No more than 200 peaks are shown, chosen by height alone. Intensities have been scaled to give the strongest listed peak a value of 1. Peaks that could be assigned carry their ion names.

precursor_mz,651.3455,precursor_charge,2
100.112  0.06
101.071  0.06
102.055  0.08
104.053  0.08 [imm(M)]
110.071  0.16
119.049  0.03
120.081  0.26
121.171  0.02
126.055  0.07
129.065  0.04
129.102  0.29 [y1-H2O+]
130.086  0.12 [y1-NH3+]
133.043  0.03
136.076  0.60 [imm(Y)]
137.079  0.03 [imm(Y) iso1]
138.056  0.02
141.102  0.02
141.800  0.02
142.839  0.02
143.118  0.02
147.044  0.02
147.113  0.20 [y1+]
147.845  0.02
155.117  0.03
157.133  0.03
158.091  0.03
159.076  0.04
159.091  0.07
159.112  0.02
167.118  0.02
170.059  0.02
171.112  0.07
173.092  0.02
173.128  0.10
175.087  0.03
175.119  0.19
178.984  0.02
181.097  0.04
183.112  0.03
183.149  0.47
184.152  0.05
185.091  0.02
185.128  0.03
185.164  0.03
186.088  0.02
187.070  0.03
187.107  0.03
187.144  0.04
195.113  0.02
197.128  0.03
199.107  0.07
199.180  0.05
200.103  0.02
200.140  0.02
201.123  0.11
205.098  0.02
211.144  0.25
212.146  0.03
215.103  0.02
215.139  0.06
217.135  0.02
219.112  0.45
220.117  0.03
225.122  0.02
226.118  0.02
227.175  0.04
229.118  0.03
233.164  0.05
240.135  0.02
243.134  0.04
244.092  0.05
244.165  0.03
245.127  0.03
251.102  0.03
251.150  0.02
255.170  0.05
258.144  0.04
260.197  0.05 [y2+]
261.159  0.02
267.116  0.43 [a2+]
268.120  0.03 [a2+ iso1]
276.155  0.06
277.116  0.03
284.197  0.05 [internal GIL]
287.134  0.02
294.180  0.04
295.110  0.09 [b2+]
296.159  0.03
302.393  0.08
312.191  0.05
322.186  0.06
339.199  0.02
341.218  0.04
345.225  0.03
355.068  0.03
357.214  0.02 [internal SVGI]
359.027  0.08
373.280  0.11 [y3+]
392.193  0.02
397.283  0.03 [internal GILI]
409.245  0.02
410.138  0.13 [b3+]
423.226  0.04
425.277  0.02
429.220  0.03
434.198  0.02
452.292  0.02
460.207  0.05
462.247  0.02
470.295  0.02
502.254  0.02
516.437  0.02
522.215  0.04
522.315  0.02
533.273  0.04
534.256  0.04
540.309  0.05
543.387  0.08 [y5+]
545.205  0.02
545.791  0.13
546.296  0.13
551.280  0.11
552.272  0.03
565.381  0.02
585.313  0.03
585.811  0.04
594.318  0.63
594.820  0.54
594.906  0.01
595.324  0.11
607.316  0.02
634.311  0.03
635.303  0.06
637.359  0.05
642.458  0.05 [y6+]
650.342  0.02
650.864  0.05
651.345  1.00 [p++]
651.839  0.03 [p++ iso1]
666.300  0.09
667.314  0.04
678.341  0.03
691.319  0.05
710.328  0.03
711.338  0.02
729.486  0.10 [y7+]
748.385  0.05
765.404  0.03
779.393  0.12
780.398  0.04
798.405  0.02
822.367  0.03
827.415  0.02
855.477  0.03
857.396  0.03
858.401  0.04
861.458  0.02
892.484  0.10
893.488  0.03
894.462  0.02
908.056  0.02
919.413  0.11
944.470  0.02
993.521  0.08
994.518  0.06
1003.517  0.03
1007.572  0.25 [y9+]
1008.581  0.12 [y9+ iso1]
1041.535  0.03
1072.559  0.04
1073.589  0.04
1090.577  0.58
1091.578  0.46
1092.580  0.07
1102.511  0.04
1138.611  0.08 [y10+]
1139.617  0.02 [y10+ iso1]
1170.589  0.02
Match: YMDYSVGILIK
Posterior probability: 0.99
PTMs: none
Calculated monoisotopic mass: 1300.6737 Da
Matched intensity: 29%
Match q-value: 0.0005

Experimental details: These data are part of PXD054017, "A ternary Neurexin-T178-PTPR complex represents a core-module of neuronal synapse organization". Organisms in this study: Mus musculus and Rattus norvegicus. Conditions of this sample: material: brain membrane fraction; treatment: none (input membranes); method: Q Exactive HF-X, HCD top25. Protein cleavage by trypsin. The experiment used HCD for fragmentation.